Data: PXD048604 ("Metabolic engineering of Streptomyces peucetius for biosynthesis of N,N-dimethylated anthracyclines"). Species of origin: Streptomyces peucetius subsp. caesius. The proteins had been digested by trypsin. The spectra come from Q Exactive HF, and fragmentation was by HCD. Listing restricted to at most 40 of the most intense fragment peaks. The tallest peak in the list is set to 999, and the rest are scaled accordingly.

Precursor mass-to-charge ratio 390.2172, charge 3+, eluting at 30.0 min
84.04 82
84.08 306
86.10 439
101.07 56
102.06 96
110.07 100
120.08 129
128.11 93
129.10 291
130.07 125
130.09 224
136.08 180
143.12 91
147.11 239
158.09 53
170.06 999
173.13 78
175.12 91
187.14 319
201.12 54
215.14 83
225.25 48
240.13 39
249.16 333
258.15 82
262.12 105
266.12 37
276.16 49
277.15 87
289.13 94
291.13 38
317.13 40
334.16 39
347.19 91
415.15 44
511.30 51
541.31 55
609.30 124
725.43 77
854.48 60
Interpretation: AGLDSAIVHASK, probability 0.90
Modifications: none | Molecular formula: C50H85N15O17 | Monoisotopic mass: 1167.6248 Da | Mass error: +4.3 ppm | Intensity explained: 32% | Bond coverage: 3 of 11 | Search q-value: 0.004 | Measured neutral mass: 1167.630 Da
Matched peaks: 84.08 [imm. K-NH3], 86.10 [imm. L/I], 101.07 [a2], 110.07 [imm. H], 129.10 [y1-H2O], 130.09 [y1-NH3], 147.11 [y1], 541.31 [y5], 725.43 [y7]